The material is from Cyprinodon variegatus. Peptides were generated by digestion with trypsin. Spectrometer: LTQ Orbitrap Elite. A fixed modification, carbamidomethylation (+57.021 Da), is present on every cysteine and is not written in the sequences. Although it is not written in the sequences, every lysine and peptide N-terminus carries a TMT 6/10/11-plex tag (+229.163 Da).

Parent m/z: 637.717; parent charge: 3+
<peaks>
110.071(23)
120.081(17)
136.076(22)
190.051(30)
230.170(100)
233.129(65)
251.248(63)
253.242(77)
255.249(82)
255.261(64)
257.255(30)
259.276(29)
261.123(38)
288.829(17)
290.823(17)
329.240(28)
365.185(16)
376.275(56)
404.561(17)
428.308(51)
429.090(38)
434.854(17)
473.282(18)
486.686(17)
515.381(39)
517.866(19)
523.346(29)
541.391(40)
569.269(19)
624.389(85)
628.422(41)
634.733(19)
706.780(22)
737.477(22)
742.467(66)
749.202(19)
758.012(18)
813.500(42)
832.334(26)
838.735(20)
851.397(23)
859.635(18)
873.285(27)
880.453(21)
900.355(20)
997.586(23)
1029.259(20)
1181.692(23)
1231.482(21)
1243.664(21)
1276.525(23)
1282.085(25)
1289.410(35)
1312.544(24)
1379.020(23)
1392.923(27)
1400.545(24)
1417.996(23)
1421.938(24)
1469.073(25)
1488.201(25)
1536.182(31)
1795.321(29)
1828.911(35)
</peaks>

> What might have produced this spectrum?
1. VVLSNATPYITFK, 0.99

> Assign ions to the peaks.
120.081 (Imm-F); 136.076 (Imm-Y); 230.170 (cleaved tag); 329.240 (b1); 376.275 (y1); 428.308 (b2); 523.346 (y2); 541.391 (b3); 624.389 (y3); 628.422 (b4); 737.477 (y4); 742.467 (b5); 813.500 (b6); 997.586 (y6)

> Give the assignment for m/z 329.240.
At m/z 329.240: b1, corresponding to the first residue (V), charge 1+.

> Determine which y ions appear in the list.
y1, y2, y3, y4 and y6.